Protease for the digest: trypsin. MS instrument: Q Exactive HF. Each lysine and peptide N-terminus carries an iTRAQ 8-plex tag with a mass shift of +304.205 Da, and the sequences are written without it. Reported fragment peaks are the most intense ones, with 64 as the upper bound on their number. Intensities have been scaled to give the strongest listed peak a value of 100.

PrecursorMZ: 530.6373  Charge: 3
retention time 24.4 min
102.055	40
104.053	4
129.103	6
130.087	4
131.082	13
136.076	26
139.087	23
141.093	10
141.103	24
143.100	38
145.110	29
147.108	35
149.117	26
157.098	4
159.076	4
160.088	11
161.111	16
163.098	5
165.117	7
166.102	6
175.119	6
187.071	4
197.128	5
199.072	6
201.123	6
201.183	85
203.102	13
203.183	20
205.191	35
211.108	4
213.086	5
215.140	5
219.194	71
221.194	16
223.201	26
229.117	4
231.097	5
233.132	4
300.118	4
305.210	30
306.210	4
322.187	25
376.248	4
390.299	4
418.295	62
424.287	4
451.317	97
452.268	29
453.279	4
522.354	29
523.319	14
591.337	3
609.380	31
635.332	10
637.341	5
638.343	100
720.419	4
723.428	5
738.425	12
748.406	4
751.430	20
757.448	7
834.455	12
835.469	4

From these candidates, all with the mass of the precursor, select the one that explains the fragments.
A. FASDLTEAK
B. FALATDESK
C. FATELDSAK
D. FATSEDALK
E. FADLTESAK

Option E, FADLTESAK. Matched b and y ions stand at 3 for A, 2 for B, 4 for C, 2 for D and 7 for E.

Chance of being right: 99%
Fragment ions: 451.317 [y1 +K] | 522.354 [y2 +A] | 609.380 [y3 +S] | 738.425 [y4 +E] | 523.319 [b2 +FA] | 638.343 [b3 +D] | 751.430 [b4 +L] | 720.419 [y4-H2O] | 834.455 [b5-H2O] | 424.287 [a1] | 723.428 [a4] | 102.055 [immonium E] | 305.210 [cleaved tag]